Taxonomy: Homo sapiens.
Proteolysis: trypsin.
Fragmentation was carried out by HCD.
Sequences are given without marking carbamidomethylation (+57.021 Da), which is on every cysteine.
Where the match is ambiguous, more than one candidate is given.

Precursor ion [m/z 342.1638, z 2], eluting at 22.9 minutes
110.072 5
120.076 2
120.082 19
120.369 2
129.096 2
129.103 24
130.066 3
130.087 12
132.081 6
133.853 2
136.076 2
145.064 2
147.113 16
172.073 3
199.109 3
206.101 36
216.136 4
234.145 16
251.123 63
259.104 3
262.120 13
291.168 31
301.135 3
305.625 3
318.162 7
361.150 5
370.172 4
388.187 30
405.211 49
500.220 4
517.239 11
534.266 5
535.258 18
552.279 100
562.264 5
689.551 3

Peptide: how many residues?
The peptide has 6 residues.

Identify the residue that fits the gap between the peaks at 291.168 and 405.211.
It works out to 114.043, which fits asparagine (N) (residue mass 114.043).

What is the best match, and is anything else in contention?
MFNGSK
Confidence in the match: almost certain

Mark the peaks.
147.113 [y1 +K], 234.145 [y2 +S], 291.168 [y3 +G], 405.211 [y4 +N], 552.279 [y5 +F], 129.103 [y1-H2O], 130.087 [y1-NH3], 216.136 [y2-H2O], 388.187 [y4-NH3], 534.266 [y5-H2O], 535.258 [y5-NH3], 251.123 [a2], 172.073 [NG internal], 259.104 [NGS internal], 262.120 [FN internal], 120.082 [Imm-F]